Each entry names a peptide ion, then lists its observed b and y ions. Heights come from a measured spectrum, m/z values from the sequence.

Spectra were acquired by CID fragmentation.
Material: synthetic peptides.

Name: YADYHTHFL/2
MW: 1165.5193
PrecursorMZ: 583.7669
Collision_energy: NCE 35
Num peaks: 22
235.108 8 b2
259.142 1 y4 2+
279.170 11 y2
325.632 3 b5 2+
327.672 2 y5 2+
350.135 15 b3
409.203 4 y6 2+
416.229 6 y3
444.685 15 b7 2+
466.717 21 y7 2+
502.235 12 y8 2+
513.198 6 b4
517.277 60 y4
518.220 100 b8 2+
650.257 8 b5
654.336 14 y5
751.305 3 b6
817.399 9 y6
888.363 19 b7
932.426 15 y7
1003.463 4 y8
1035.432 4 b8

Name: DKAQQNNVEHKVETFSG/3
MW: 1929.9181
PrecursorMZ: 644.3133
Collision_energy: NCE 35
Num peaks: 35
244.129 5 b2
310.140 3 y3
315.166 4 b3
343.167 1 b6 2+
384.200 1 y7 2+
400.188 8 b7 2+
411.187 4 y4
443.225 6 b4
449.723 10 b8 2+
452.730 7 y8 2+
514.244 4 b9 2+
517.251 4 y9 2+
540.230 5 y5
566.785 3 y10 2+
571.283 7 b5
582.773 6 b10 2+
623.807 3 y11 2+
680.828 6 y12 2+
685.326 4 b6
696.355 8 b12 2+
744.857 9 y13 2+
760.876 31 b13 2+
767.393 7 y7
799.369 15 b7
808.887 12 y14 2+
811.400 26 b14 2+
844.405 78 y15 2+
884.934 100 b15 2+
898.438 8 b8
904.452 16 y8
928.450 3 b16 2+
1027.480 7 b9
1033.495 12 y9
1132.563 1 y10
1164.539 2 b10

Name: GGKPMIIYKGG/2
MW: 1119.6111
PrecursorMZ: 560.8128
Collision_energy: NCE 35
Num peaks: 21
243.145 7 b3
261.156 8 y3
292.665 13 b6 2+
340.198 2 b4
391.217 2 y7 2+
424.219 16 y4
430.739 2 b8 2+
439.744 5 y8 2+
471.238 5 b5
494.786 8 b9 2+
503.791 13 y9 2+
523.297 13 b10 2+
532.302 5 y10 2+
537.303 16 y5
584.323 17 b6
650.387 6 y6
697.407 34 b7
781.428 5 y7
860.470 44 b8
878.480 100 y8
988.565 5 b9

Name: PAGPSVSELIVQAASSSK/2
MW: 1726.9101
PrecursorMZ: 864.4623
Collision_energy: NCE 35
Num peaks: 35
321.177 5 y3
323.171 6 b4
408.209 15 y4
410.203 5 b5
445.751 1 y9 2+
479.246 12 y5
502.293 2 y10 2+
509.272 8 b6
550.283 22 y6
596.304 4 b7
610.330 3 y12 2+
659.864 5 y13 2+
678.342 37 y7
703.380 1 y14 2+
725.346 9 b8
751.907 20 y15 2+
777.410 58 y8
780.417 27 y16 2+
815.936 11 y17 2+
838.430 20 b9
890.494 41 y9
951.515 22 b10
1003.578 31 y10
1050.583 17 b11
1132.621 22 y11
1178.642 11 b12
1219.653 100 y12
1249.679 6 b13
1318.721 10 y13
1320.716 9 b14
1405.753 3 y14
1407.748 3 b15
1502.806 9 y15
1559.828 8 y16
1581.812 3 b17

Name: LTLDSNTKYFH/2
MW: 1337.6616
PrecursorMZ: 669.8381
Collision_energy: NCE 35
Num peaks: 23
215.139 3 b2
303.145 5 y2
328.223 2 b3
437.237 2 b8 2+
443.250 12 b4
448.717 10 y7 2+
466.208 11 y3
506.230 10 y8 2+
530.282 3 b5
562.772 54 y9 2+
592.303 4 b10 2+
594.303 10 y4
613.296 100 y10 2+
644.325 5 b6
695.351 8 y5
745.373 4 b7
809.394 8 y6
873.468 4 b8
896.426 24 y7
1011.453 21 y8
1036.531 8 b9
1124.537 12 y9
1183.599 42 b10

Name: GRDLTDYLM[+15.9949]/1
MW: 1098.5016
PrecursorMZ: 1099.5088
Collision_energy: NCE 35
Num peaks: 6
329.157 3 b3
442.201 2 y3
543.289 3 b5
658.315 100 b6
821.379 7 b7
934.463 24 b8

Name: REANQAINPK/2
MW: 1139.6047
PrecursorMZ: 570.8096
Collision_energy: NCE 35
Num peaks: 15
244.166 31 y2
300.148 2 b5 2+
335.667 5 b6 2+
358.208 17 y3
471.293 5 y4
492.759 6 y9 2+
497.757 4 b9 2+
542.330 2 y5
599.290 7 b5
670.388 17 y6
783.411 53 b7
784.431 21 y7
855.468 3 y8
897.454 100 b8
984.511 2 y9

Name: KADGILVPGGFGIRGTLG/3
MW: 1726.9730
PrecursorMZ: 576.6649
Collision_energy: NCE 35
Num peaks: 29
189.123 3 y2
337.203 3 y7 2+
347.193 4 y4
349.216 3 b7 2+
410.737 4 y8 2+
439.248 2 y9 2+
454.764 3 b10 2+
485.272 3 b5
503.294 6 y5
516.285 100 y11 2+
528.298 8 b11 2+
556.809 5 b12 2+
565.819 2 y12 2+
598.356 7 b6
613.351 4 b13 2+
616.378 4 y6
622.362 2 y13 2+
673.399 13 y7
691.401 22 b14 2+
697.424 48 b7
719.912 2 b15 2+
770.436 26 b16 2+
820.468 2 y8
826.978 8 b17 2+
851.499 1 b9
908.520 3 b10
934.510 1 y10
1031.563 4 y11
1055.588 2 b11

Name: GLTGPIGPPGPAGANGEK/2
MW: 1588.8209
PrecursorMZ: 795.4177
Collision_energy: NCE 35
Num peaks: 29
333.177 2 y3
426.235 2 b5
447.220 6 y4
497.751 5 y11 2+
518.257 2 y5
526.262 3 y12 2+
539.319 12 b6
575.278 6 y6
596.340 19 b7
631.330 28 y14 2+
646.315 1 y7
659.841 29 y15 2+
693.393 2 b8
710.365 28 y16 2+
743.368 8 y8
766.907 5 y17 2+
800.390 2 y9
847.467 3 b10
897.442 9 y10
994.495 100 y11
1015.557 4 b12
1051.517 69 y12
1072.579 2 b13
1143.616 5 b14
1164.601 2 y13
1257.659 4 b15
1261.654 6 y14
1318.675 3 y15
1443.723 5 b17

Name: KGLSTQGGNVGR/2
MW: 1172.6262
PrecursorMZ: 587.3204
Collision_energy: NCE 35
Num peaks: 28
175.119 3 y1
186.124 2 b2
232.140 8 y2
299.208 10 b3
331.209 5 y3
386.240 9 b4
394.704 3 y8 2+
422.220 2 b9 2+
438.220 1 y9 2+
445.252 4 y4
471.754 2 b10 2+
487.287 10 b5
494.762 2 y10 2+
500.265 2 b11 2+
502.273 18 y5
523.273 5 y11 2+
559.295 79 y6
615.346 14 b6
672.367 7 b7
687.353 44 y7
729.389 3 b8
788.401 51 y8
843.432 4 b9
875.433 72 y9
942.500 12 b10
988.517 21 y10
999.522 8 b11
1045.538 100 y11

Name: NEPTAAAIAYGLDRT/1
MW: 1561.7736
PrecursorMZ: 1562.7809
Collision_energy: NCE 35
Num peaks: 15
561.299 1 y5
724.362 2 y6
768.389 2 b8
795.400 4 y7
839.426 1 b9
908.484 2 y8
979.521 3 y9
1050.558 5 y10
1059.510 1 b11
1121.595 6 y11
1172.595 1 b12
1287.622 1 b13
1319.695 100 y13
1443.723 19 b14
1448.738 3 y14